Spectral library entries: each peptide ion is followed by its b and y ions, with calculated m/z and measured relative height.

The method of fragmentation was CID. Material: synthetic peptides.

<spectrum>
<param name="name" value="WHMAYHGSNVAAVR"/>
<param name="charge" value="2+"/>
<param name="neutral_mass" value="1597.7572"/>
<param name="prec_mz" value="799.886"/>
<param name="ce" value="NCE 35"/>
<peak_list>
  <Peak productMz="274.187" h="2" ion="y2"/>
  <Peak productMz="324.146" h="46" ion="b2"/>
  <Peak productMz="345.224" h="4" ion="y3"/>
  <Peak productMz="416.262" h="6" ion="y4"/>
  <Peak productMz="442.187" h="2" ion="b7^2"/>
  <Peak productMz="455.186" h="34" ion="b3"/>
  <Peak productMz="455.746" h="7" ion="y9^2"/>
  <Peak productMz="515.330" h="3" ion="y5"/>
  <Peak productMz="526.223" h="14" ion="b4"/>
  <Peak productMz="537.278" h="3" ion="y10^2"/>
  <Peak productMz="572.797" h="2" ion="y11^2"/>
  <Peak productMz="592.259" h="2" ion="b10^2"/>
  <Peak productMz="627.777" h="2" ion="b11^2"/>
  <Peak productMz="629.373" h="8" ion="y6"/>
  <Peak productMz="638.317" h="45" ion="y12^2"/>
  <Peak productMz="663.296" h="5" ion="b12^2"/>
  <Peak productMz="689.286" h="40" ion="b5"/>
  <Peak productMz="706.846" h="50" ion="y13^2"/>
  <Peak productMz="712.830" h="4" ion="b13^2"/>
  <Peak productMz="716.405" h="14" ion="y7"/>
  <Peak productMz="773.426" h="81" ion="y8"/>
  <Peak productMz="826.345" h="33" ion="b6"/>
  <Peak productMz="883.367" h="7" ion="b7"/>
  <Peak productMz="910.485" h="100" ion="y9"/>
  <Peak productMz="970.399" h="3" ion="b8"/>
  <Peak productMz="1073.549" h="62" ion="y10"/>
  <Peak productMz="1084.442" h="4" ion="b9"/>
  <Peak productMz="1144.586" h="66" ion="y11"/>
  <Peak productMz="1183.510" h="7" ion="b10"/>
  <Peak productMz="1254.547" h="6" ion="b11"/>
  <Peak productMz="1275.626" h="85" ion="y12"/>
  <Peak productMz="1325.584" h="4" ion="b12"/>
  <Peak productMz="1424.653" h="13" ion="b13"/>
</peak_list>
</spectrum>

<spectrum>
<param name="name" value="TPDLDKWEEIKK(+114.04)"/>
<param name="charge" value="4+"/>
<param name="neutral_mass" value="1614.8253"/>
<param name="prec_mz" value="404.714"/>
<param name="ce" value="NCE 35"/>
<peak_list>
  <Peak productMz="199.108" h="4" ion="b2"/>
  <Peak productMz="251.671" h="13" ion="y3^2"/>
  <Peak productMz="261.156" h="2" ion="y1"/>
  <Peak productMz="314.135" h="4" ion="b3"/>
  <Peak productMz="316.192" h="3" ion="y4^2"/>
  <Peak productMz="358.870" h="6" ion="y7^3"/>
  <Peak productMz="389.251" h="10" ion="y2"/>
  <Peak productMz="397.212" h="1" ion="y8^3"/>
  <Peak productMz="427.219" h="2" ion="b4"/>
  <Peak productMz="428.714" h="3" ion="b7^2"/>
  <Peak productMz="434.907" h="7" ion="y9^3"/>
  <Peak productMz="473.753" h="13" ion="y6^2"/>
  <Peak productMz="493.235" h="4" ion="b8^2"/>
  <Peak productMz="505.600" h="100" ion="y11^3"/>
  <Peak productMz="537.801" h="2" ion="y7^2"/>
  <Peak productMz="542.246" h="5" ion="b5"/>
  <Peak productMz="557.756" h="14" ion="b9^2"/>
  <Peak productMz="595.314" h="4" ion="y8^2"/>
  <Peak productMz="670.341" h="2" ion="b6"/>
  <Peak productMz="678.346" h="2" ion="b11^2"/>
  <Peak productMz="709.370" h="2" ion="y10^2"/>
</peak_list>
</spectrum>

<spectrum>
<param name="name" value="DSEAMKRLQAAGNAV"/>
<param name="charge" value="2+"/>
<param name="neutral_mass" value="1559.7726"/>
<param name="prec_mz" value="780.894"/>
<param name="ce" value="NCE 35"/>
<peak_list>
  <Peak productMz="303.166" h="9" ion="y3"/>
  <Peak productMz="332.109" h="6" ion="b3"/>
  <Peak productMz="360.188" h="15" ion="y4"/>
  <Peak productMz="403.146" h="18" ion="b4"/>
  <Peak productMz="431.225" h="3" ion="y5"/>
  <Peak productMz="466.237" h="3" ion="b8^2"/>
  <Peak productMz="502.262" h="1" ion="y6"/>
  <Peak productMz="514.304" h="20" ion="y10^2"/>
  <Peak productMz="534.186" h="18" ion="b5"/>
  <Peak productMz="579.824" h="22" ion="y11^2"/>
  <Peak productMz="601.303" h="5" ion="b11^2"/>
  <Peak productMz="615.343" h="40" ion="y12^2"/>
  <Peak productMz="629.814" h="17" ion="b12^2"/>
  <Peak productMz="630.321" h="7" ion="y7"/>
  <Peak productMz="662.281" h="3" ion="b6"/>
  <Peak productMz="679.864" h="12" ion="y13^2"/>
  <Peak productMz="686.836" h="5" ion="b13^2"/>
  <Peak productMz="722.354" h="7" ion="b14^2"/>
  <Peak productMz="723.380" h="100" ion="y14^2"/>
  <Peak productMz="743.405" h="7" ion="y8"/>
  <Peak productMz="818.383" h="1" ion="b7"/>
  <Peak productMz="899.506" h="9" ion="y9"/>
  <Peak productMz="1027.601" h="74" ion="y10"/>
  <Peak productMz="1130.562" h="1" ion="b10"/>
  <Peak productMz="1158.641" h="24" ion="y11"/>
  <Peak productMz="1201.599" h="7" ion="b11"/>
  <Peak productMz="1229.678" h="6" ion="y12"/>
  <Peak productMz="1258.621" h="8" ion="b12"/>
  <Peak productMz="1358.721" h="1" ion="y13"/>
</peak_list>
</spectrum>

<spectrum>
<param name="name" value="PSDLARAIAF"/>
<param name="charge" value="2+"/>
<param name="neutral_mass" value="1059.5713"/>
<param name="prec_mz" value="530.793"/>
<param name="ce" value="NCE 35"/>
<peak_list>
  <Peak productMz="166.086" h="18" ion="y1"/>
  <Peak productMz="185.092" h="11" ion="b2"/>
  <Peak productMz="237.123" h="36" ion="y2"/>
  <Peak productMz="300.119" h="21" ion="b3"/>
  <Peak productMz="320.674" h="7" ion="b6^2"/>
  <Peak productMz="350.207" h="2" ion="y3"/>
  <Peak productMz="356.193" h="26" ion="b7^2"/>
  <Peak productMz="413.203" h="74" ion="b4"/>
  <Peak productMz="421.245" h="4" ion="y4"/>
  <Peak productMz="438.751" h="2" ion="y8^2"/>
  <Peak productMz="448.253" h="88" ion="b9^2"/>
  <Peak productMz="482.267" h="2" ion="y9^2"/>
  <Peak productMz="484.240" h="8" ion="b5"/>
  <Peak productMz="577.346" h="14" ion="y5"/>
  <Peak productMz="640.341" h="15" ion="b6"/>
  <Peak productMz="648.383" h="36" ion="y6"/>
  <Peak productMz="711.378" h="33" ion="b7"/>
  <Peak productMz="761.467" h="17" ion="y7"/>
  <Peak productMz="824.462" h="100" ion="b8"/>
  <Peak productMz="876.494" h="36" ion="y8"/>
  <Peak productMz="895.500" h="49" ion="b9"/>
  <Peak productMz="963.526" h="20" ion="y9"/>
</peak_list>
</spectrum>

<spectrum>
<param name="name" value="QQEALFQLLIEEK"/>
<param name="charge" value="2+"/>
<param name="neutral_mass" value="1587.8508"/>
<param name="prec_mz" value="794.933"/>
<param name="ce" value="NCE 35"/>
<peak_list>
  <Peak productMz="276.155" h="5" ion="y2"/>
  <Peak productMz="405.198" h="33" ion="y3"/>
  <Peak productMz="518.282" h="48" ion="y4"/>
  <Peak productMz="631.366" h="29" ion="y5"/>
  <Peak productMz="744.450" h="29" ion="y6"/>
  <Peak productMz="872.509" h="48" ion="y7"/>
  <Peak productMz="1019.577" h="100" ion="y8"/>
  <Peak productMz="1071.583" h="10" ion="b9"/>
  <Peak productMz="1132.661" h="33" ion="y9"/>
  <Peak productMz="1184.667" h="14" ion="b10"/>
  <Peak productMz="1203.698" h="19" ion="y10"/>
  <Peak productMz="1332.741" h="19" ion="y11"/>
</peak_list>
</spectrum>